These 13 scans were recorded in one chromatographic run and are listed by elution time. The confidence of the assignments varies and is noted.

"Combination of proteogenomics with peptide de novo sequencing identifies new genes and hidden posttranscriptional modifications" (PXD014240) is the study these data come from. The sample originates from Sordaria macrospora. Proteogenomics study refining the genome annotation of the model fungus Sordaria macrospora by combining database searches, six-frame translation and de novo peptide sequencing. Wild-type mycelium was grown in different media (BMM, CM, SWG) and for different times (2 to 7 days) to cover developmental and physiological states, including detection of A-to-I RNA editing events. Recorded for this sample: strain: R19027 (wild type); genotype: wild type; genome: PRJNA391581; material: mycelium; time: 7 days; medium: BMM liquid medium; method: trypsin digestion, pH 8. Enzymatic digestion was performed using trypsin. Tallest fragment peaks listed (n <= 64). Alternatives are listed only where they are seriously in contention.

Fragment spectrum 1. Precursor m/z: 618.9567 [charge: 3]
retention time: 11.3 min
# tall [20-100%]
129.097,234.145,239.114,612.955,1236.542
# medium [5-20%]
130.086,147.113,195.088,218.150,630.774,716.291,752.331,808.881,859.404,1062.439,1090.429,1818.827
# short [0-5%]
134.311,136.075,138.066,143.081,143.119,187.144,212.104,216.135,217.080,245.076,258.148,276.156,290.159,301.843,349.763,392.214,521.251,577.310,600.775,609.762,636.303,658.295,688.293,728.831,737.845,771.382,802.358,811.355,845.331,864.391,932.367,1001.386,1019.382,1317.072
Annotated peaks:
- y(1)+, 147.113
- y(2)+, 234.145
- y(6)+, 658.295
- y(7)+, 771.382
- y(12)++, 630.774
- y(13)++, 688.293
- y(14)++, 752.331
- y(15)++, 808.881
- y(16)++, 859.404
- b(2)+, 239.114
- b(15)++, 811.355
- y(1)-NH3+, 130.086
- y(2)-H2O+, 216.135
- b(5)-H2O+, 577.310
- b(15)-H2O++, 802.358
- prec-H2O+++, 612.955
Putative IDs:
1. HTLKDNGGTC(cam)ISVSESK with a sodium ion in place of a proton (+21.982 Da) (unlocalised)	probable, 90%
Species: Sordaria macrospora; Precursor neutral mass: 1853.848 Da

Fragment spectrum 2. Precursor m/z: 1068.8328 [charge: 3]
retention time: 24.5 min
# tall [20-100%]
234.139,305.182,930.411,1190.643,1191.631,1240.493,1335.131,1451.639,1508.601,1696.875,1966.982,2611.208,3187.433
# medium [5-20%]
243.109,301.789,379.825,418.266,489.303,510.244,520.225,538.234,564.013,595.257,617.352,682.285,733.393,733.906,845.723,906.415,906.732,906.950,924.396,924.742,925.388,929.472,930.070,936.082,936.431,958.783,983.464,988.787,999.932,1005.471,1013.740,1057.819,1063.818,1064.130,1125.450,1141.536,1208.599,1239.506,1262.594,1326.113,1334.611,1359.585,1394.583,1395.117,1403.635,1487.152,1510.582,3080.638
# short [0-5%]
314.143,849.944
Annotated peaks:
- y(3)+, 305.182
- y(4)+, 418.266
- y(5)+, 489.303
- y(6)+, 617.352
- y(15)+, 1696.875
- b(3)+, 243.109
- b(4)+, 314.143
- b(6)+, 538.234
- b(7)+, 595.257
- b(8)+, 682.285
- b(11)+, 924.396
- b(13)+, 1125.450
- b(14)+, 1239.506
- b(17)+, 1508.601
- b(6)-H2O+, 520.225
- a(6)+, 510.244
Putative IDs:
1. GGQASHGSGNASNNPGN(deam)FANRPHEEVQAIASK	favoured, 75%
Precursor neutral mass: 3203.477 Da

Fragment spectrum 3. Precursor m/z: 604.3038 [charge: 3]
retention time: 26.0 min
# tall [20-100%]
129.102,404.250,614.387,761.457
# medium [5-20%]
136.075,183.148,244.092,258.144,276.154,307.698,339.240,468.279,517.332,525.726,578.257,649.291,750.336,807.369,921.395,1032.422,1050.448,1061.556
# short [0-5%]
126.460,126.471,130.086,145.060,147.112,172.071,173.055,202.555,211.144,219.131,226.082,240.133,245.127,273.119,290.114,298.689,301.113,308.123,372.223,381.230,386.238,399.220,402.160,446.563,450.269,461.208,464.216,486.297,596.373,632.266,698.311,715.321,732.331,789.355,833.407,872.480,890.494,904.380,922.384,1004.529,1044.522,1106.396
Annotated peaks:
- y(1)+, 147.112
- y(2)+, 276.154
- y(3)+, 404.250
- y(4)+, 517.332
- y(5)+, 614.387
- y(5)++, 307.698
- y(6)+, 761.457
- y(6)++, 381.230
- y(7)+, 890.494
- y(8)+, 1004.529
- y(9)+, 1061.556
- b(2)+, 173.055
- b(4)+, 464.216
- b(5)+, 578.257
- b(6)+, 649.291
- b(7)+, 750.336
- b(8)+, 807.369
- b(9)+, 921.395
- b(9)++, 461.208
- b(10)+, 1050.448
- b(10)++, 525.726
- y(1)-H2O+, 129.102
- y(1)-NH3+, 130.086
- y(2)-H2O+, 258.144
- y(3)-H2O+, 386.238
- y(5)-H2O+, 596.373
- y(5)-H2O++, 298.689
- y(6)-H2O++, 372.223
- y(7)-H2O+, 872.480
- y(9)-NH3+, 1044.522
- b(6)-NH3+, 632.266
- b(7)-H2O+, 732.331
- b(8)-H2O+, 789.355
- b(9)-NH3+, 904.380
- b(10)-H2O+, 1032.422
- a(2)+, 145.060
- a(3)+, 308.123
- internal GN, 172.071
- internal PI-CO, 183.148
- internal PI, 211.144
- internal NE-H2O, 226.082
- internal NE, 244.092
- internal FP, 245.127
- internal TGN, 273.119
- internal GNE, 301.113
- internal PIK, 339.240
- internal TGNE, 402.160
- internal PIKE, 468.279
- Imm-Y, 136.075
Putative IDs:
1. N(deam)GYKNATGNEFPIKEK	probable, 95%
Elemental formula: C80H123N21O27; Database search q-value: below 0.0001; Species: Sordaria macrospora; Precursor neutral mass: 1809.890 Da

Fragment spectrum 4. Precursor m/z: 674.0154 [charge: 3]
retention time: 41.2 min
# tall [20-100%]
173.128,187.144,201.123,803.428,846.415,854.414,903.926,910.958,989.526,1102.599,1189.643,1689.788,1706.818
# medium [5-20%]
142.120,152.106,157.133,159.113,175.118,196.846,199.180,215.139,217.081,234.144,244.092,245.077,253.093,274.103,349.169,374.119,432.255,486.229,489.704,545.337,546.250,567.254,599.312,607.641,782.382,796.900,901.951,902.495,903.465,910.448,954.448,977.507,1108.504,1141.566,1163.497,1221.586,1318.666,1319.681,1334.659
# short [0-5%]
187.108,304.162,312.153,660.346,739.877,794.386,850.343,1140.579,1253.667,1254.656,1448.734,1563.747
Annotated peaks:
- y(2)+, 234.144
- y(3)+, 349.169
- y(4)+, 486.229
- y(5)+, 599.312
- y(8)+, 977.507
- y(9)+, 1140.579
- y(10)+, 1253.667
- y(13)++, 796.900
- y(14)+, 1706.818
- y(15)++, 910.448
- b(2)+, 201.123
- y(14)-NH3+, 1689.788
- y(15)-NH3++, 901.951
- a(2)+, 173.128
Putative IDs:
1. SLLNN(deam)SHLYHQILHDSK	probable, 85%
2. SLLN(deam)NSHLYHQILHDSK	outside chance, 10%
Elemental formula: C89H138N26O28; Species: Sordaria macrospora; Precursor neutral mass: 2019.024 Da

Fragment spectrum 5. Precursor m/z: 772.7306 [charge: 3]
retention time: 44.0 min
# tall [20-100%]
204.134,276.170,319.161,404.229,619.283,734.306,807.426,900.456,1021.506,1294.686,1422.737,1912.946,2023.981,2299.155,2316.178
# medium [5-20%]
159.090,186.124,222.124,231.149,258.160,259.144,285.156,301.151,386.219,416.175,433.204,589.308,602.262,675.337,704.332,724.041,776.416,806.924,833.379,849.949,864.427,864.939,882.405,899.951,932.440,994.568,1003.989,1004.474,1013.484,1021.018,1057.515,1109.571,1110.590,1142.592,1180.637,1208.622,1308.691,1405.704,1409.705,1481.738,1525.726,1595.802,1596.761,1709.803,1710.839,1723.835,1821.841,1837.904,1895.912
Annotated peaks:
- y(2)+, 204.134
- y(3)+, 319.161
- y(4)+, 433.204
- y(5)+, 619.283
- y(6)+, 734.306
- y(7)+, 833.379
- y(8)+, 932.440
- y(10)+, 1142.592
- y(14)++, 806.924
- y(16)++, 899.951
- y(17)+, 1912.946
- y(18)++, 1021.018
- b(2)+, 276.170
- b(3)+, 404.229
- b(5)+, 589.308
- b(6)+, 704.332
- y(2)-H2O+, 186.124
- y(3)-H2O+, 301.151
- y(4)-NH3+, 416.175
- y(5)-NH3+, 602.262
- y(14)-NH3+, 1595.802
- y(15)-NH3+, 1710.839
- y(17)-NH3+, 1895.912
- y(18)-NH3+, 2023.981
- b(2)-H2O+, 258.160
- b(2)-NH3+, 259.144
- b(3)-H2O+, 386.219
- prec+, 2316.178
- Imm-W, 159.090
Putative IDs:
1. FKQNADSLNRPIVVDWNN(deam)GK	secure, 99%
Elemental formula: C102H158N30O32; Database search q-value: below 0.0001; Species: Sordaria macrospora; Precursor neutral mass: 2315.170 Da

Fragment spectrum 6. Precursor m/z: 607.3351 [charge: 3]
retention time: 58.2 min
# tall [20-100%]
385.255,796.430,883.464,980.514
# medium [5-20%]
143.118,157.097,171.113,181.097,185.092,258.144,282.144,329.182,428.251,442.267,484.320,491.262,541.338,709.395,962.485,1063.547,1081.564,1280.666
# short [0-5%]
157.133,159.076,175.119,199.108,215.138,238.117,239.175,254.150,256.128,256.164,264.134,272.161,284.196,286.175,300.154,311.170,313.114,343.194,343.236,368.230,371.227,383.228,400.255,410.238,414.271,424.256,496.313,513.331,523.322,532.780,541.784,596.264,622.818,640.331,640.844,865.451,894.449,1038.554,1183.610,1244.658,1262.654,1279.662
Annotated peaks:
- y(1)+, 175.119
- y(3)+, 385.255
- y(4)+, 484.320
- y(7)+, 709.395
- y(8)+, 796.430
- y(9)+, 883.464
- y(10)+, 980.514
- y(11)+, 1081.564
- y(13)+, 1279.662
- y(13)++, 640.331
- b(2)+, 171.113
- b(3)+, 284.196
- b(5)+, 442.267
- b(6)+, 541.338
- y(3)-NH3+, 368.230
- y(9)-H2O+, 865.451
- y(11)-H2O+, 1063.547
- b(5)-H2O+, 424.256
- b(6)-H2O+, 523.322
- a(2)+, 143.118
- a(5)+, 414.271
- internal GV, 157.097
- internal TG, 159.076
- internal PT-H2O, 181.097
- internal PS, 185.092
- internal PT, 199.108
- internal IT, 215.138
- internal GVP, 254.150
- internal TGV, 258.144
- internal ITG, 272.161
- internal PTT-H2O, 282.144
- internal AIT, 286.175
- internal PTT, 300.154
- internal SN(-nh3)GA, 313.114
- internal AITG, 343.194
- internal ITGV, 371.227
- y(13)+ isotope, 1280.666
Putative IDs:
1. VAITGVPTTPSSN(-nh3)GAVPLR	favoured, 70%
Precursor neutral mass: 1818.983 Da

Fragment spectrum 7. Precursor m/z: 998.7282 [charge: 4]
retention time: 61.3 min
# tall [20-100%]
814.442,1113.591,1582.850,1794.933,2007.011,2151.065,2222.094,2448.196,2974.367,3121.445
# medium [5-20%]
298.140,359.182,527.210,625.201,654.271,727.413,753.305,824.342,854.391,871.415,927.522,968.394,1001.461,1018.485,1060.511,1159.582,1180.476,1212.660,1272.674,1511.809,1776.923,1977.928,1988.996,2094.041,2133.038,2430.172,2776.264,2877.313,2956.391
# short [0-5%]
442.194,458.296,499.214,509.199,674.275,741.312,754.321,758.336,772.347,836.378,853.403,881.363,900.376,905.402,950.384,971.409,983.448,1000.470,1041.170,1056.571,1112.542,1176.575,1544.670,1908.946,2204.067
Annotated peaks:
- y(6)+, 727.413
- y(7)+, 814.442
- y(8)+, 927.522
- y(9)+, 1056.571
- y(10)+, 1113.591
- y(11)+, 1212.660
- y(14)+, 1511.809
- y(15)+, 1582.850
- y(17)+, 1794.933
- y(19)+, 2007.011
- y(20)+, 2094.041
- y(21)+, 2151.065
- y(22)+, 2222.094
- y(24)+, 2448.196
- y(28)+, 2776.264
- y(29)+, 2877.313
- y(30)+, 2974.367
- y(31)+, 3121.445
- y(31)+++, 1041.170
- b(7)+, 772.347
- b(8)+, 871.415
- b(9)+, 1018.485
- b(15)+, 1544.670
- y(17)-H2O+, 1776.923
- y(19)-H2O+, 1988.996
- y(21)-H2O+, 2133.038
- y(22)-H2O+, 2204.067
- y(24)-H2O+, 2430.172
- y(30)-H2O+, 2956.391
- b(6)-NH3+, 654.271
- b(8)-H2O+, 853.403
- b(8)-NH3+, 854.391
- b(9)-H2O+, 1000.470
- b(9)-NH3+, 1001.461
- internal PEA, 298.140
- internal PEAGS, 442.194
- internal PTSD(-h2o)GS, 527.210
Putative IDs:
1. IEANQDTVFPTSD(-h2o)GSPEAGSPDPDAGNKVGEISPVEQVR	uncertain, 50%
2. IEANQDTVFPTS(-h2o)DGSPEAGSPDPDAGNKVGEISPVEQVR	outside chance, 10%
3. IEANQDTVFPTSDGS(-h2o)PEAGSPDPDAGNKVGEISPVEQVR	outside chance, 10%
4. IEANQDTVFPT(-h2o)SDGSPEAGSPDPDAGNKVGEISPVEQVR	outside chance, 10%
Precursor neutral mass: 3990.884 Da

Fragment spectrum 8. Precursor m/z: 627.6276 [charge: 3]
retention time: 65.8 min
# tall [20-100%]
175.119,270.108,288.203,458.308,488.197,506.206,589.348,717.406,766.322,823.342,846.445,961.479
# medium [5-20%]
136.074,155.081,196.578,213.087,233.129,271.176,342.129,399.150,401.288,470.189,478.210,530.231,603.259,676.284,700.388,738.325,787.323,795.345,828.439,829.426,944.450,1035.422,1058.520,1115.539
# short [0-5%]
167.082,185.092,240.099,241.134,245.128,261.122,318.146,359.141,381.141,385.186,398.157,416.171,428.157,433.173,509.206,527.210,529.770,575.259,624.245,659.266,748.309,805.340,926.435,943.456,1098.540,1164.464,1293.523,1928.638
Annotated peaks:
- y(1)+, 175.119
- y(2)+, 288.203
- y(3)+, 401.288
- y(4)+, 458.308
- y(5)+, 589.348
- y(6)+, 717.406
- y(7)+, 846.445
- y(8)+, 961.479
- y(9)+, 1058.520
- y(9)++, 529.770
- b(3)+, 359.141
- b(4)+, 506.206
- b(5)+, 603.259
- b(6)+, 766.322
- b(7)+, 823.342
- b(9)+, 1035.422
- b(10)+, 1164.464
- y(2)-NH3+, 271.176
- y(7)-H2O+, 828.439
- y(7)-NH3+, 829.426
- y(8)-NH3+, 944.450
- b(4)-H2O+, 488.197
- b(6)-H2O+, 748.309
- b(7)-H2O+, 805.340
- b(9)-H2O++, 509.206
- a(4)+, 478.210
- a(6)+, 738.325
- a(7)+, 795.345
- internal GP, 155.081
- internal PD-CO, 185.092
- internal PD, 213.087
- internal PY-CO, 233.129
- internal FP, 245.128
- internal PY, 261.122
- internal GPD, 270.108
- internal PYG, 318.146
- internal PDE, 342.129
- internal GPDE, 399.150
- internal YGPD, 433.173
- internal PDEQ, 470.189
- internal PYGPDE, 659.266
- Imm-Y, 136.074
Putative IDs:
1. C(pyrocam)SKFPYGPDEQMGIIR	favoured, 70%
Precursor neutral mass: 1879.861 Da

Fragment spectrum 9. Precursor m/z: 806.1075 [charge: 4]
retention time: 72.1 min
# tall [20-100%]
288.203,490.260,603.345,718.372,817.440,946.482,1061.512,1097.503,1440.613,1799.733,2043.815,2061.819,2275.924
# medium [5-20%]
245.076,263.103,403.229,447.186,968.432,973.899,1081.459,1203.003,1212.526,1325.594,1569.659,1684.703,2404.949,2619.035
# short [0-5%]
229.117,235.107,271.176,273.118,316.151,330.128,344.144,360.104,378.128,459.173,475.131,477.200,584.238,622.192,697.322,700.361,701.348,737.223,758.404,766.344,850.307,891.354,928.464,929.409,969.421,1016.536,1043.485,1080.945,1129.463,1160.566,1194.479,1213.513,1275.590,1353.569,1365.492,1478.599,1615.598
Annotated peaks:
- y(2)+, 288.203
- y(3)+, 403.229
- y(4)+, 490.260
- y(5)+, 603.345
- y(6)+, 718.372
- y(7)+, 817.440
- y(8)+, 946.482
- y(9)+, 1061.512
- y(10)+, 1160.566
- y(11)+, 1275.590
- b(4)+, 447.186
- b(5)+, 584.238
- b(6)+, 697.322
- b(9)+, 1097.503
- b(10)+, 1212.526
- b(11)+, 1325.594
- b(12)+, 1440.613
- b(13)+, 1569.659
- b(14)+, 1684.703
- b(15)+, 1799.733
- b(16)++, 973.899
- b(17)+, 2061.819
- b(18)++, 1080.945
- b(19)+, 2275.924
- b(20)+, 2404.949
- b(20)++, 1203.003
- b(22)+, 2619.035
- y(2)-NH3+, 271.176
- y(6)-H2O+, 700.361
- y(6)-NH3+, 701.348
- y(8)-H2O+, 928.464
- y(9)-H2O+, 1043.485
- b(15)-H2O++, 891.354
- b(17)-H2O+, 2043.815
- b(19)-H2O++, 1129.463
- b(20)-NH3++, 1194.479
- internal DL, 229.117
- internal SF, 235.107
- internal DE, 245.076
- internal FD, 263.103
- internal DIS, 316.151
- internal DVD, 330.128
- internal DLD, 344.144
- internal DED, 360.104
- internal DDF, 378.128
- internal DVDE, 459.173
- internal DEDD, 475.131
Putative IDs:
1. PSFDHLRDEDLDEDDFDVDEVDISDIR	secure, 98%
Elemental formula: C136H201N35O56; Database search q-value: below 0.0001; Species: Sordaria macrospora; Precursor neutral mass: 3220.401 Da; Cleavage: one end was not made by the enzyme

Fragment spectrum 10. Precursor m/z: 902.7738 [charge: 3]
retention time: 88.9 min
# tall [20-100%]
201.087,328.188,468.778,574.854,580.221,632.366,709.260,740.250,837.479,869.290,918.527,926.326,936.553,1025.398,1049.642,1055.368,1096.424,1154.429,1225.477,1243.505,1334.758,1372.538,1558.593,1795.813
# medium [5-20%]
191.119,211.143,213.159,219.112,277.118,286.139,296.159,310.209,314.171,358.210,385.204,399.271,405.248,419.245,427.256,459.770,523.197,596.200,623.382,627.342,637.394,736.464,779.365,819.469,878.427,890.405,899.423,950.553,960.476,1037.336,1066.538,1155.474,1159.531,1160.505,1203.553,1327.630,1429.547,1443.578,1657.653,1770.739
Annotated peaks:
- y(4)+, 709.260
- y(5)+, 869.290
- y(6)+, 1055.368
- y(7)+, 1154.429
- y(8)+, 1225.477
- y(9)+, 1372.538
- y(10)+, 1443.578
- y(11)+, 1558.593
- y(12)+, 1657.653
- y(13)+, 1770.739
- b(2)+, 201.087
- b(3)+, 314.171
- b(4)+, 385.204
- b(6)+, 627.342
- b(8)+, 837.479
- b(8)++, 419.245
- b(9)+, 936.553
- b(9)++, 468.778
- b(10)+, 1049.642
- b(11)++, 574.854
- b(12)++, 632.366
- b(13)+, 1334.758
- b(3)-H2O+, 296.159
- b(8)-H2O+, 819.469
- b(9)-H2O+, 918.527
- b(9)-H2O++, 459.770
- internal AF-CO, 191.119
- internal PI, 211.143
- internal IV, 213.159
- internal AF, 219.112
- internal VDA, 286.139
- internal PIV, 310.209
- internal VIVD, 427.256
Putative IDs:
1. EAIAKNPIVIVDAFAVWC(cam)GPC(gsh)K	probable, 85%
Elemental formula: C120H188N30O35S3; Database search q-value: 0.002; Species: Sordaria macrospora; Precursor neutral mass: 2705.300 Da

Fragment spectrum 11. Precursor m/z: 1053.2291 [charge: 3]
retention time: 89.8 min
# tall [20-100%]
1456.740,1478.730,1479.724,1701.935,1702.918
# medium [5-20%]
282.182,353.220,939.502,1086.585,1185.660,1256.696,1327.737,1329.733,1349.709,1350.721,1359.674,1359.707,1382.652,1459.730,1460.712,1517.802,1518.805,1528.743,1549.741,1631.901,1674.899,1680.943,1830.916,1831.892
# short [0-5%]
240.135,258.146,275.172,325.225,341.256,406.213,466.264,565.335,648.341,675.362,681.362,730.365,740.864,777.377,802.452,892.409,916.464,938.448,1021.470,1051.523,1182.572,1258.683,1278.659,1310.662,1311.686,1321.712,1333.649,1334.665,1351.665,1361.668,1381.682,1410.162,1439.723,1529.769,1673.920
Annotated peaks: no assignments
Putative IDs: no confident match
Precursor neutral mass: 3156.665 Da

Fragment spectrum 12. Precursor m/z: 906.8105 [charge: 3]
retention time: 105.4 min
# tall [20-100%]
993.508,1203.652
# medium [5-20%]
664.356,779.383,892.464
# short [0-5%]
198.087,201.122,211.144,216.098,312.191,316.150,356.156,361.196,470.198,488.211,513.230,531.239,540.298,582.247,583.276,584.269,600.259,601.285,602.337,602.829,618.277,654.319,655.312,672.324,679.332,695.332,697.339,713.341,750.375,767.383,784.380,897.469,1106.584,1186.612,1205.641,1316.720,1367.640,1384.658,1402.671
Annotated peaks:
- y(2)+, 361.196
- y(5)+, 664.356
- y(6)+, 779.383
- y(7)+, 892.464
- y(8)+, 993.508
- y(9)+, 1106.584
- y(10)+, 1203.652
- y(10)++, 602.337
- y(11)+, 1316.720
- b(2)+, 201.122
- b(3)+, 316.150
- b(5)+, 531.239
- b(6)+, 618.277
- b(14)+, 1402.671
- y(10)-NH3+, 1186.612
- b(5)-H2O+, 513.230
- b(6)-H2O+, 600.259
- b(7)-H2O+, 713.341
- b(8)-H2O+, 784.380
- b(9)-H2O+, 897.469
- b(14)-H2O+, 1384.658
- internal TN-H2O, 198.087
- internal IP, 211.144
- internal TN, 216.098
- internal TIP, 312.191
- internal PITLD, 540.298
Putative IDs:
1. SLN(deam)TNSIALNTGNTIPITLDGFVWR	probable, 90%
2. SLNTN(deam)SIALNTGNTIPITLDGFVWR	outside chance, 10%
Elemental formula: C121H192N32O39; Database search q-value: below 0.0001; Species: Sordaria macrospora; Precursor neutral mass: 2717.410 Da

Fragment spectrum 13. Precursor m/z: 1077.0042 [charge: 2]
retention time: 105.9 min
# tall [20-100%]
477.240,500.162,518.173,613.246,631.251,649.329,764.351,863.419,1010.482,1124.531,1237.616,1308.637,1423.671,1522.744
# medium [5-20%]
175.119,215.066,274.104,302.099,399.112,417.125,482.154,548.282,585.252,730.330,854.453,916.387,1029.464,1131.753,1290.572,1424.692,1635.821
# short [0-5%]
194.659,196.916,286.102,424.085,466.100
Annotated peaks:
- y(1)+, 175.119
- y(4)+, 477.240
- y(5)+, 548.282
- y(6)+, 649.329
- y(7)+, 764.351
- y(8)+, 863.419
- y(9)+, 1010.482
- y(10)+, 1124.531
- y(11)+, 1237.616
- y(12)+, 1308.637
- y(13)+, 1423.671
- y(14)+, 1522.744
- y(15)+, 1635.821
- b(7)+, 730.330
- b(9)+, 916.387
- b(12)+, 1290.572
- b(6)-H2O+, 613.246
Putative IDs:
1. (carb)-GDSNTIVDAINFVDTASSQR	favoured, 75%
Precursor neutral mass: 2151.994 Da